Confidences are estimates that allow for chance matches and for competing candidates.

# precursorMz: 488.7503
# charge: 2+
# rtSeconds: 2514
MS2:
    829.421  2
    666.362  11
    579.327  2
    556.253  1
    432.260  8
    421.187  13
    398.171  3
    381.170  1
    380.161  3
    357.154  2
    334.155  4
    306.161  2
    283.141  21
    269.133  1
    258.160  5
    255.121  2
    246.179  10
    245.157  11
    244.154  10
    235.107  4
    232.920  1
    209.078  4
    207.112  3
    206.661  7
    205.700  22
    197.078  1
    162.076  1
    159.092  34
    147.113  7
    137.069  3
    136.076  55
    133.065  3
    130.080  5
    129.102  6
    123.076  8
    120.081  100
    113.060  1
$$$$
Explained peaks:
- 120.081: imm F
- 129.102: y1-H2O
- 136.076: imm Y
- 147.113: y1
- 159.092: imm W
- 207.112: int. SF-CO
- 235.107: int. SF
- 246.179: y2
- 283.141: a2
- 306.161: int. FW-CO
- 334.155: int. FW
- 380.161: b3-H2O
- 398.171: b3
- 421.187: int. SFW
- 432.260: y3
- 579.327: y4
- 666.362: y5
- 829.421: y6
Sequence: FYSFWVK
How sure: 99%
Alternative assignments: none
Error: +0.6 ppm
Explained intensity: 76%
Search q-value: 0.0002
Source protein: HTH-type sugar sensing transcriptional regulator TrmBL1 (trmBL1, Q8U4G4)
Order taken from the database: none

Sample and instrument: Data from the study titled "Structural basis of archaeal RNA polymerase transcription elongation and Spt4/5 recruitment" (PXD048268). Source organism: Pyrococcus furiosus. The sample: strain: HisOnly; material: His-tag affinity eluate from cell lysate; genotype: plasmid expressing 6xHis-tag only; treatment: pulldown bait: His-tag only (control); time: 12 hours growth; medium: half-strength SME with yeast extract, peptone, pyruvate; setting: 95 °C, anaerobic. Protease for the digest: trypsin. MS used: Q Exactive HF.